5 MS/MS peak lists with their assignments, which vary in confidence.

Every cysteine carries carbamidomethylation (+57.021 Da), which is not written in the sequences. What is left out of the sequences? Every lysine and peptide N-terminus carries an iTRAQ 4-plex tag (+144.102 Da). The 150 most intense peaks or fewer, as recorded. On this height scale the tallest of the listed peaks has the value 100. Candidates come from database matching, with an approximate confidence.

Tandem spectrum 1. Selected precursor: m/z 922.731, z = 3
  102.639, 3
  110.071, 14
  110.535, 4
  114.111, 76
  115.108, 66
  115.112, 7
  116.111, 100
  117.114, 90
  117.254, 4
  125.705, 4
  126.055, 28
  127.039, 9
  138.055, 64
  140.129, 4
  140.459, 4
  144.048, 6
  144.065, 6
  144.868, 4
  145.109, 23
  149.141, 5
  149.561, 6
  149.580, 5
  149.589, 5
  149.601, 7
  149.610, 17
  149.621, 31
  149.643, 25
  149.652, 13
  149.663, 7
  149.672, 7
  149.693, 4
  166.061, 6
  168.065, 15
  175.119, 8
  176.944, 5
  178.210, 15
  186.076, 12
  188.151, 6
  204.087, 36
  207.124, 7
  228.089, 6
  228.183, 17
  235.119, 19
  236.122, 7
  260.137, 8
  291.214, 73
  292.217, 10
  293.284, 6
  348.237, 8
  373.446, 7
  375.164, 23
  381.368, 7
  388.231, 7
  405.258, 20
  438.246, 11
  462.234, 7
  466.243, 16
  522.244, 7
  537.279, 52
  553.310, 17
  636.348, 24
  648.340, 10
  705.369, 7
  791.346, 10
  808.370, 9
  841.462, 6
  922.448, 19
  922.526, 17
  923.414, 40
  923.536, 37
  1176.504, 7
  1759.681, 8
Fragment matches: no ion series assigned
Putative peptide: unidentified
Neutral mass: 2765.171 Da

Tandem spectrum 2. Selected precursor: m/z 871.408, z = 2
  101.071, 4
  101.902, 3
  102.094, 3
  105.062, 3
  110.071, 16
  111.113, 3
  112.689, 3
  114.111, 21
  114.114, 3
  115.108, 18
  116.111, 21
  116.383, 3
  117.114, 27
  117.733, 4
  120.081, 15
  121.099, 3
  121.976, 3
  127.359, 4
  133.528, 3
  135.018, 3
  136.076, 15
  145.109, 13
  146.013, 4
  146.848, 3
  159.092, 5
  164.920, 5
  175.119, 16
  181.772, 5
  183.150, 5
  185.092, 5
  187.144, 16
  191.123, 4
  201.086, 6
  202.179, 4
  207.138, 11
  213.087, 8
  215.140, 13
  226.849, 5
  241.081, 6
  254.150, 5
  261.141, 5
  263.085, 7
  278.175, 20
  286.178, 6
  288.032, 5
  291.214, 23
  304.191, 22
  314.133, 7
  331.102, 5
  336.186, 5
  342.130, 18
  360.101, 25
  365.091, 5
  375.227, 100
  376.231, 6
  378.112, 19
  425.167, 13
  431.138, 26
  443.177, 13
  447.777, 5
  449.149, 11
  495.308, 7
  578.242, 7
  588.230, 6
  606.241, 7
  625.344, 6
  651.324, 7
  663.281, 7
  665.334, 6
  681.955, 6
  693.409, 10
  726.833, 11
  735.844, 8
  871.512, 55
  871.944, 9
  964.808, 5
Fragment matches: no ion series assigned
Putative peptide: none found
Neutral mass: 1740.801 Da

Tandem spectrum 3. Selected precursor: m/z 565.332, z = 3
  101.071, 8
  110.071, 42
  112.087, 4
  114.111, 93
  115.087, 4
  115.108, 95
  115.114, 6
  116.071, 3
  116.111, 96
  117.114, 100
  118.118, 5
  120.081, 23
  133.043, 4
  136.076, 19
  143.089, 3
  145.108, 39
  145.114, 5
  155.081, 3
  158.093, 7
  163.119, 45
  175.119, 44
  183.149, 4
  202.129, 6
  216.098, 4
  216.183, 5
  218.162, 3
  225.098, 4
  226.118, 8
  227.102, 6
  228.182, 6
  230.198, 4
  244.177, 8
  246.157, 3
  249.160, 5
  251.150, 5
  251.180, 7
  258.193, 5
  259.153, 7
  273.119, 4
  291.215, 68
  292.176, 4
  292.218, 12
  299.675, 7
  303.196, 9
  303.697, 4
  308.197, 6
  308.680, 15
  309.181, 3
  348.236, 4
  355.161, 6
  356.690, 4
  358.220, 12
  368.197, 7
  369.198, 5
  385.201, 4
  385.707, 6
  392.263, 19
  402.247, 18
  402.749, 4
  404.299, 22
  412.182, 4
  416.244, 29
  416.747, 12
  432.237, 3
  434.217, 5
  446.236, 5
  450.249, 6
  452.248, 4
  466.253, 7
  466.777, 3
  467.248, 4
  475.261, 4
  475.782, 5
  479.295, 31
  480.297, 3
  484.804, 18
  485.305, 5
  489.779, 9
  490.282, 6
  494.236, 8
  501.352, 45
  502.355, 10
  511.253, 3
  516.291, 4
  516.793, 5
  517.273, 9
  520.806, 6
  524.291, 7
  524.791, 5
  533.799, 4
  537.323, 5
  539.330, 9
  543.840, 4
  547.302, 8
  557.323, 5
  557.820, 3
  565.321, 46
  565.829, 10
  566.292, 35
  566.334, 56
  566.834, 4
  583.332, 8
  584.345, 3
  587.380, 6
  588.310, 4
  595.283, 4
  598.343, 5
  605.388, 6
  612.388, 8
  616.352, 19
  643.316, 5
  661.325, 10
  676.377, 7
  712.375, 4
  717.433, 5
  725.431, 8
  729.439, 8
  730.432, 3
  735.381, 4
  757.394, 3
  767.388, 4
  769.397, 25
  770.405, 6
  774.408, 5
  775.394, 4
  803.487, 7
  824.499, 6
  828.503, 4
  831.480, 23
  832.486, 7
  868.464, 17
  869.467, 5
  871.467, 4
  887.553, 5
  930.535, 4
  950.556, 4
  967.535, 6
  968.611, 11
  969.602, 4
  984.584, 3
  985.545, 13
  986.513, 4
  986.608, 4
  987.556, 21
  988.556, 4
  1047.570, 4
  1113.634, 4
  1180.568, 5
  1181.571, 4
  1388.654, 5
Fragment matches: y1 = 291.215, y2 = 404.299, y3 = 501.352, y3++ = 251.180, b3 = 605.388, b3++ = 303.196, b5 = 831.480, b5++ = 416.244, b6++ = 489.779, y4-NH3 = 612.388, b3-H2O = 587.380, b7-H2O = 1047.570, b7-H2O++ = 524.291, a5 = 803.487, imm(Q) = 101.071, imm(F) = 120.081, tag ion = 145.108, reporter = 114.111, reporter = 115.108, reporter = 115.114, reporter = 116.111, reporter = 117.114, reporter isotope = 118.118, y1 isotope = 292.218, b3++ isotope = 303.697, b5++ isotope = 416.747, b6++ isotope = 490.282, y3 isotope = 502.355, b7-H2O++ isotope = 524.791, b5 isotope = 832.486
Putative peptide: KTSPEFSQPLK (prob. 0.75)
Neutral mass: 1692.974 Da

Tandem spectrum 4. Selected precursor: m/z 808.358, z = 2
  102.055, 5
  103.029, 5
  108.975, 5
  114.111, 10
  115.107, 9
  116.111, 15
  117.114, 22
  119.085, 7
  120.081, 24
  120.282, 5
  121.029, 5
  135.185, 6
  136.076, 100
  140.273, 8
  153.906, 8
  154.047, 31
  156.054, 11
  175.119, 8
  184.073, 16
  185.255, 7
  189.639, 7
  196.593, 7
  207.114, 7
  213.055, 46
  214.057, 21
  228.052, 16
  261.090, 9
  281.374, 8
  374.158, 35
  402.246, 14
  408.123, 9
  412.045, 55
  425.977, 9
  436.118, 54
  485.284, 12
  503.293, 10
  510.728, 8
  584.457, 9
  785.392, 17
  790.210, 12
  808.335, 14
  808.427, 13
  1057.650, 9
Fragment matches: no ion series assigned
Putative peptide: no confident match
Neutral mass: 1614.701 Da

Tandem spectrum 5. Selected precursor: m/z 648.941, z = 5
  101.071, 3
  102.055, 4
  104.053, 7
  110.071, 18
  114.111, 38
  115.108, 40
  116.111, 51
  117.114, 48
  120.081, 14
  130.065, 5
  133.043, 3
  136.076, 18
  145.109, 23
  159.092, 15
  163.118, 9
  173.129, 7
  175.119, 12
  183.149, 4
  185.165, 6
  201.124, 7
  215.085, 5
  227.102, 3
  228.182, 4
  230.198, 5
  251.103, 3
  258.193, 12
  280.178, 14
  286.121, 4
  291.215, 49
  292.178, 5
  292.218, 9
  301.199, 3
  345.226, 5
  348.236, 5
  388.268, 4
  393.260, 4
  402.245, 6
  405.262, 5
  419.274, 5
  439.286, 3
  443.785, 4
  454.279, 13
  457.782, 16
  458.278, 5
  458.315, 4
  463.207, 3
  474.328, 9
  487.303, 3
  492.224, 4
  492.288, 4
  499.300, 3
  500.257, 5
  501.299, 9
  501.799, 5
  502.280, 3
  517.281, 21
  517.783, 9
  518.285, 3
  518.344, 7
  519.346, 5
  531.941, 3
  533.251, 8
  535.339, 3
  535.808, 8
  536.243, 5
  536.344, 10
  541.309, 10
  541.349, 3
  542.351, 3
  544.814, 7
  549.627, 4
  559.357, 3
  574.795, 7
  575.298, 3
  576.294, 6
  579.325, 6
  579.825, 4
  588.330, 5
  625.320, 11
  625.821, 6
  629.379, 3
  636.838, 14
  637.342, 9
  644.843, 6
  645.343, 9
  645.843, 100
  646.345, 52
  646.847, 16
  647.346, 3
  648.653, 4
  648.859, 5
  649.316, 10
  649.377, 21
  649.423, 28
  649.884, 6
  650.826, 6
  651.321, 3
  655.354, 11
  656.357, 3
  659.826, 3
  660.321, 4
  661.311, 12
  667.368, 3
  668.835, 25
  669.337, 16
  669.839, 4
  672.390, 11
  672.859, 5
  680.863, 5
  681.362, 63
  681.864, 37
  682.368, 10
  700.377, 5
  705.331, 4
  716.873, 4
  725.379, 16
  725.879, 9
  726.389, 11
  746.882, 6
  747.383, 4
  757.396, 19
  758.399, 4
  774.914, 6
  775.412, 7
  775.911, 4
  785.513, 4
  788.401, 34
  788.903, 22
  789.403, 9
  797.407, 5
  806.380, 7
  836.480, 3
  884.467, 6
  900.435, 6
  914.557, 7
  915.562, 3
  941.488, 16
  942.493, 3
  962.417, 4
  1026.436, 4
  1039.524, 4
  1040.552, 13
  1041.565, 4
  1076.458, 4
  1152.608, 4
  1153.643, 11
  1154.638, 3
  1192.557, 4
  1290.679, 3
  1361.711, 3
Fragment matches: no ion series assigned
Putative peptide: unassigned
Neutral mass: 3239.669 Da

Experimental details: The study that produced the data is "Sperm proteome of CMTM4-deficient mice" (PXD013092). The sample is from Mus musculus. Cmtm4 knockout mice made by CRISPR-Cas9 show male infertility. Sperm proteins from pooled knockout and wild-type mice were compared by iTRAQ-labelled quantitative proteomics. Digestion enzyme: trypsin. The mass spectrometer used for acquisition was Q Exactive.